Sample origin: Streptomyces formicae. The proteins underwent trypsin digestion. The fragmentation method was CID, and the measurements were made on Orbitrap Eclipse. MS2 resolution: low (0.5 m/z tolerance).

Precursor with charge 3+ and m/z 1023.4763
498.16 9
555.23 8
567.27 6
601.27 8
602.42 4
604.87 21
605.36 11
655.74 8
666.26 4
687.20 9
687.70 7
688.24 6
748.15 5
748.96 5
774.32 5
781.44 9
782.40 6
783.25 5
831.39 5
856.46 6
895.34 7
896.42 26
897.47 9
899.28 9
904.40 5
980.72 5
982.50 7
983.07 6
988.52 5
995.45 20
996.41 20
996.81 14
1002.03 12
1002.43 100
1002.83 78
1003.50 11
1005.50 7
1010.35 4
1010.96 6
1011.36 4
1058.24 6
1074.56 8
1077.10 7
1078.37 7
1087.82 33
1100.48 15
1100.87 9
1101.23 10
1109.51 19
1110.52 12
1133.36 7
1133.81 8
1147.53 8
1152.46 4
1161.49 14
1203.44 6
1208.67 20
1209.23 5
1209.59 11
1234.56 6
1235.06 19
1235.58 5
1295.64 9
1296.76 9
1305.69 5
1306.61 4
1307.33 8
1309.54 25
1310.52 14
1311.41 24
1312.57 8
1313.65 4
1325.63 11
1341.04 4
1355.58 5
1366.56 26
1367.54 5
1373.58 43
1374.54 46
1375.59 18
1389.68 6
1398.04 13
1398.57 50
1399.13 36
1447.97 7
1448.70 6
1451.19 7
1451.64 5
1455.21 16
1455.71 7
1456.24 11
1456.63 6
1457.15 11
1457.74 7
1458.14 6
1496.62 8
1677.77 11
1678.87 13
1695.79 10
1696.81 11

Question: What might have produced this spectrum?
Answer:
#1 (tmtpro)-DFVDDVNVSAESLPEHDFM(ox)PDDVR | 99%

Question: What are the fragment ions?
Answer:
  567.27 b2
  601.27 y5
  604.87 b8 2+
  781.44 b4
  895.34 y7
  896.42 b5
  897.47 b5 iso1
  995.45 b6
  1010.35 y8
  1087.82 b17 2+
  1109.51 b7
  1110.52 b7 iso1
  1147.53 y9
  1161.49 b18 2+
  1208.67 b8
  1235.06 b19 2+
  1295.64 b9
  1355.58 y11-H2O
  1366.56 b10
  1367.54 b10 iso1
  1373.58 y11
  1374.54 y11 iso1
  1398.57 b22 2+
  1677.77 b13-H2O
  1695.79 b13
  1696.81 b13 iso1

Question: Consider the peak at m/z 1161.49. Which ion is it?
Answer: Assignment for m/z 1161.49: b18 2+, i.e. the first 18 residues (DFVDDVNVSAESLPEHDF), charge 2+.

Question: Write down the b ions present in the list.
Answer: b2, b4, b5, b6, b7, b8, b9, b10, b13, b17, b18, b19 and b22.